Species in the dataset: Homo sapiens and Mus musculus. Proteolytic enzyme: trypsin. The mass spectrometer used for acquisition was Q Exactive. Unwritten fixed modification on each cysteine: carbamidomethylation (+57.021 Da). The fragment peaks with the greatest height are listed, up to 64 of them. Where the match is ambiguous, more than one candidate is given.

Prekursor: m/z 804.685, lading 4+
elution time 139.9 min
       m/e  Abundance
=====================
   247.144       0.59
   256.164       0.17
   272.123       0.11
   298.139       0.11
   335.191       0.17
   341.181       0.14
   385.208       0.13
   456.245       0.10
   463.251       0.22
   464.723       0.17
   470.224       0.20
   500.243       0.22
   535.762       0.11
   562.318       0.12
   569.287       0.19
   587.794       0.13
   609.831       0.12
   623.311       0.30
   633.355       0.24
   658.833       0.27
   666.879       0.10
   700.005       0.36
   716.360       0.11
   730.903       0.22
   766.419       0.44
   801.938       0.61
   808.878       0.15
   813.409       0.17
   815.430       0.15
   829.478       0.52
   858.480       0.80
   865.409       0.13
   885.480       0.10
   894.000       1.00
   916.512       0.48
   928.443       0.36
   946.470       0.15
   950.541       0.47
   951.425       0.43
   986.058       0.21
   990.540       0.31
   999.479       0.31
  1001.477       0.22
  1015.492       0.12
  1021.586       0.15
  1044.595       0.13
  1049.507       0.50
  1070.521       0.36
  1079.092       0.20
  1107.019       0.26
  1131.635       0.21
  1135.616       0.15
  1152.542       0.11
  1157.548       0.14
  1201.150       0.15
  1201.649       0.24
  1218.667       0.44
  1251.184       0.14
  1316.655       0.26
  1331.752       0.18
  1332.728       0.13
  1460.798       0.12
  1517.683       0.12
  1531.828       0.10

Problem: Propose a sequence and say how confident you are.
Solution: VFPDKEVMLDAALALAAEISSKSPVAVQSTK, 99%

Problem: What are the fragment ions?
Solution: 247.144 (b2), 256.164 (int(AAL)), 272.123 (int(AAE)), 335.191 (y3), 341.181 (int(PDK)), 385.208 (int(LAAE)), 463.251 (y4), 470.224 (int(PDKE)), 562.318 (y5), 587.794 (b10 2+), 609.831 (y12 2+), 623.311 (b11 2+), 633.355 (y6), 658.833 (b12 2+), 716.360 (b6), 730.903 (y14 2+), 766.419 (y15 2+), 801.938 (y16 2+), 815.430 (b7), 829.478 (y8), 858.480 (y17 2+), 885.480 (b26 3+), 894.000 (y18 2+), 916.512 (y9), 946.470 (b8), 950.541 (y19 2+), 986.058 (y20 2+), 990.540 (y29 3+), 1021.586 (y21 2+), 1044.595 (y10), 1079.092 (y22 2+), 1131.635 (y11), 1157.548 (b10-NH3), 1201.150 (y24 2+), 1201.649 (y12-NH3), 1218.667 (y12), 1316.655 (b12), 1331.752 (y13), 1460.798 (y14), 1531.828 (y15)

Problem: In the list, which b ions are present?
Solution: b2, b6, b7, b8, b10, b11, b12 and b26.